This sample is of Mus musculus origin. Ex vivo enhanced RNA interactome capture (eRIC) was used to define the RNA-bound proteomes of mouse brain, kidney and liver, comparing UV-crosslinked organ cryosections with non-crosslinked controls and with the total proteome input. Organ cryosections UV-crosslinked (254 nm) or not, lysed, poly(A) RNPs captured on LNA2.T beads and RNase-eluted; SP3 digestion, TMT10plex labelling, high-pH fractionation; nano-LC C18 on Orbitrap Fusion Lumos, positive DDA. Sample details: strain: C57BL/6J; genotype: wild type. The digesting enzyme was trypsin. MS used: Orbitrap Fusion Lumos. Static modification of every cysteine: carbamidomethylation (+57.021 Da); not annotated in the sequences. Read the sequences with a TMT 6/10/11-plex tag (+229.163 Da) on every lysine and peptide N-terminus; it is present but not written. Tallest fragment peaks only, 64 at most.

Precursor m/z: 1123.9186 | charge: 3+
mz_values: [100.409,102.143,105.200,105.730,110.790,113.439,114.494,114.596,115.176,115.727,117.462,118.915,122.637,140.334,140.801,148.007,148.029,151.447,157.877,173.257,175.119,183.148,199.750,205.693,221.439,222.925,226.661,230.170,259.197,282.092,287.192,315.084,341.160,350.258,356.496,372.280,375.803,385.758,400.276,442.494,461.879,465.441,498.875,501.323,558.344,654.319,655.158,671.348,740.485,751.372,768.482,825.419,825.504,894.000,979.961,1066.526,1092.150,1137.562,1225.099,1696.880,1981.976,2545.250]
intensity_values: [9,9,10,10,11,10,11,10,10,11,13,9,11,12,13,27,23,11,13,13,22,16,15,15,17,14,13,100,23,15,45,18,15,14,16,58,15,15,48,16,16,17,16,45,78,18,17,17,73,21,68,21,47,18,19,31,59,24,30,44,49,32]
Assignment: GLTGPIGP[+15.9949]P[+15.9949]GPAGAP[+15.9949]GDKGEAGPSGPP[+15.9949]GPTGAR
Estimated confidence: 0.15
Lower-ranked matches: GLTGPIGPP[+15.9949]GP[+15.9949]AGAP[+15.9949]GDKGEAGPSGPP[+15.9949]GPTGAR (0.15); none of these (0.70)
Marked peaks for the leading candidate: {"y1+": 175.119, "cleaved tag": 230.170, "a1+": 259.197, "b1+": 287.192, "a2+": 372.280, "b2+": 400.276, "b3+": 501.323, "b4+": 558.344, "y7-NH3+": 654.319, "y7+": 671.348, "a6+": 740.485, "y8-NH3+": 751.372, "b6+": 768.482, "y9+": 825.419, "b7+": 825.504, "y12+": 1066.526, "y13+": 1137.562, "y26+": 2545.250}